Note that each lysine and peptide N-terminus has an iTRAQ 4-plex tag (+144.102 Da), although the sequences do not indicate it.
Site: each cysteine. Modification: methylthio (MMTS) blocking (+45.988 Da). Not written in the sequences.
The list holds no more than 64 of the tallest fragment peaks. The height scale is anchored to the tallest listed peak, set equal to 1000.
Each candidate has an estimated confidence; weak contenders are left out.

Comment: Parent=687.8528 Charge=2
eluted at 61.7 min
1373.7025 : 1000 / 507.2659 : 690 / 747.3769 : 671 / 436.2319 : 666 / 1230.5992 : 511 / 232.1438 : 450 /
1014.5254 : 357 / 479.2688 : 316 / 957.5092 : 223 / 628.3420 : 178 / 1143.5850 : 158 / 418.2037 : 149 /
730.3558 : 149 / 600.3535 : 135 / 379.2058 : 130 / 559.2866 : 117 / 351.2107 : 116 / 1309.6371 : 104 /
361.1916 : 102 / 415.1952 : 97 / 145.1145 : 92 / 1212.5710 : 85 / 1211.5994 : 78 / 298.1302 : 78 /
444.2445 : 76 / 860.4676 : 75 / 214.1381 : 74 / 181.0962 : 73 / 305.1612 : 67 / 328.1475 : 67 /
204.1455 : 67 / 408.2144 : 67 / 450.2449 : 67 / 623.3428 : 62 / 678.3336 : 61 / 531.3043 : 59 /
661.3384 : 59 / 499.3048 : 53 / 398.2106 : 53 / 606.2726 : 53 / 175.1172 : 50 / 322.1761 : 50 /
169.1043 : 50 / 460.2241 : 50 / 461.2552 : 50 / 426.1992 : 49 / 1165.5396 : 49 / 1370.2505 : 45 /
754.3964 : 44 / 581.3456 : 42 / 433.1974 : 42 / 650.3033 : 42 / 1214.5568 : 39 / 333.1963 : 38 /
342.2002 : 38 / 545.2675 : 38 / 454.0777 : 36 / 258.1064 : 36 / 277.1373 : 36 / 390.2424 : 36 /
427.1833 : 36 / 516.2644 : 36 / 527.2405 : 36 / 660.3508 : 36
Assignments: y1 at 175.1172 | y3 at 450.2449 | y6 at 747.3769 | y7 at 860.4676 | y8 at 957.5092 | y8²⁺ at 479.2688 | y9 at 1014.5254 | y10 at 1143.5850 | b1 at 232.1438 | b3 at 418.2037 | b5 at 628.3420 | y2-NH3 at 305.1612 | y6-NH3 at 730.3558 | a1 at 204.1455 | internal PAEQ at 426.1992
Candidate sequences:
  SEGPIPAEQFR (confidence 0.99)
Mods: only the fixed ones
Molecular formula: C58[13C]3H95N16[15N]O19
Theoretical neutral mass: 1373.7061 Da
Precursor mass error: -11.0 ppm
Intensity explained: 35%
Backbone bonds with an ion: 7 of 10
Neutral mass: 1373.691 Da
Stretches of unproven order: P6-E8, Q9-F10

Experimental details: The sample material stems from Acidithiobacillus ferrooxidans ATCC 53993. The study asks how the biomining acidophile Acidithiobacillus ferrooxidans ATCC 53993 copes with high cadmium concentrations. Cells grown without cadmium, cells adapted to 100 mM CdSO4 and cells given a 60 min shock in 75 mM CdSO4 were compared by iTRAQ 4-plex quantitative proteomics. The three labelled samples were pooled into one mix, which was injected three times as technical replicates. Sample details: strain: ATCC 53993; material: cells; itraq mix: control (114), adapted to 100 mM CdSO4 (115), 60 min shock in 75 mM CdSO4 (116). The sample was digested using trypsin. The mass spectrometer used for acquisition was TripleTOF 5600.